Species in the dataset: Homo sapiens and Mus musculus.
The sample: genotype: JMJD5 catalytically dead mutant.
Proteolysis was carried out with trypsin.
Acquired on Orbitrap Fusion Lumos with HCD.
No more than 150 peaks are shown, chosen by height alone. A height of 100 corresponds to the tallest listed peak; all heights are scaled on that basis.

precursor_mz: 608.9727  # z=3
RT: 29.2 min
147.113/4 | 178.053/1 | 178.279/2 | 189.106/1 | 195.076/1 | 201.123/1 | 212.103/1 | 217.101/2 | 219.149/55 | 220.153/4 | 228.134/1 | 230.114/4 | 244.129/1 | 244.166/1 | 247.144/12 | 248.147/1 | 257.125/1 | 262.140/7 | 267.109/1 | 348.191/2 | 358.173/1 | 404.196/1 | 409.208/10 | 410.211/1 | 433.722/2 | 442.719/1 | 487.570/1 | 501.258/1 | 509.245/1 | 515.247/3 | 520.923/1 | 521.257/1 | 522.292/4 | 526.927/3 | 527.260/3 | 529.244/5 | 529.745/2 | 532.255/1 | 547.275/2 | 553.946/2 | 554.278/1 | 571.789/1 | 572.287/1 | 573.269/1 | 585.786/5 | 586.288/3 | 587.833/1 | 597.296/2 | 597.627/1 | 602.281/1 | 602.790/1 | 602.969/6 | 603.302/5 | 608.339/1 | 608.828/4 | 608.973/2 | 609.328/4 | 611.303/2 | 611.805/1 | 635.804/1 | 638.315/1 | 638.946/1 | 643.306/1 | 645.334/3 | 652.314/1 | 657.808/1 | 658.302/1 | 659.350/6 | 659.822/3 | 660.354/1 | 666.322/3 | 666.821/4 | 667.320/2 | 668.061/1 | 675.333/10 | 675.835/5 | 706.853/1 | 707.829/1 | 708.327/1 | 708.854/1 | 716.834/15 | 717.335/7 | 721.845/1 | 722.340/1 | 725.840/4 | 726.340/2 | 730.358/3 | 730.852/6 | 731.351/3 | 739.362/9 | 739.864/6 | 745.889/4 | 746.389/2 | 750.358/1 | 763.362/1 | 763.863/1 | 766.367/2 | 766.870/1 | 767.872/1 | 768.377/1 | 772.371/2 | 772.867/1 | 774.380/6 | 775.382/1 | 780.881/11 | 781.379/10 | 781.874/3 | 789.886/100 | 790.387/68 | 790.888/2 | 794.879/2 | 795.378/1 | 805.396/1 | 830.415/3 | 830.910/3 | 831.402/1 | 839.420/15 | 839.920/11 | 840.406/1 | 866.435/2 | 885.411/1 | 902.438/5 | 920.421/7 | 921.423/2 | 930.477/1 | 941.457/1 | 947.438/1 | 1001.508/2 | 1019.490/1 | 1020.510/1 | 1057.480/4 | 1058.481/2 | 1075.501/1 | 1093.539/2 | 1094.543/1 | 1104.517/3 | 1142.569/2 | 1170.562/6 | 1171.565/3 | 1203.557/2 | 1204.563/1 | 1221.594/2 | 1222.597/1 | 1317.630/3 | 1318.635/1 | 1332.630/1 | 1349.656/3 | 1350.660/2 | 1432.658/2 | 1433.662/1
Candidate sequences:
1. FVTQQQYRDHLFDK, 0.99
Mods: none
Elemental formula: C83H121N23O24
Calculated mass: 1823.8955 Da
Mass error: +0.4 ppm
Organism: Homo sapiens
Ion assignments: y(1) (147.113), internal VT (201.123), internal TQ-H2O (212.103), a(2) (219.149), a(2) isotope (220.153), internal TQ (230.114), y(2)-H2O (244.129), b(2) (247.144), b(2) isotope (248.147), internal QQ (257.125), y(2) (262.140), b(3) (348.191), internal TQQ (358.173), y(3) (409.208), y(3) isotope (410.211), y(4) (522.292), y(12)³⁺ (526.927), y(12)³⁺ isotope (527.260), y(8)²⁺ (547.275), precursor-H2O³⁺ (602.969), precursor-H2O³⁺ isotope (603.302), precursor³⁺ (608.973), y(9)²⁺ (611.303), y(9)²⁺ isotope (611.805), b(10)-H2O²⁺ (643.306), b(10)²⁺ (652.314), y(5) (659.350), y(5) isotope (660.354), y(10)-H2O²⁺ (666.322), y(10)-NH3²⁺ (666.821), y(10)-NH3²⁺ isotope (667.320), y(10)²⁺ (675.333), y(10)²⁺ isotope (675.835), b(11)²⁺ (708.854), y(11)-H2O²⁺ (730.358), y(11)-NH3²⁺ (730.852), y(11)-NH3²⁺ isotope (731.351), y(11)²⁺ (739.362), y(11)²⁺ isotope (739.864), y(6) (774.380), y(6) isotope (775.382), y(12)-H2O²⁺ (780.881), y(12)-H2O²⁺ isotope (781.379), y(12)-H2O²⁺ 2nd isotope (781.874), y(12)²⁺ (789.886), y(12)²⁺ isotope (790.387), y(12)²⁺ 2nd isotope (790.888), y(13)-H2O²⁺ (830.415), y(13)-H2O²⁺ isotope (830.910), y(13)²⁺ (839.420), y(13)²⁺ isotope (839.920), y(7) (930.477), y(8) (1093.539), y(8) isotope (1094.543), y(9) (1221.594), y(9) isotope (1222.597), y(10)-NH3 (1332.630), y(10) (1349.656), y(10) isotope (1350.660)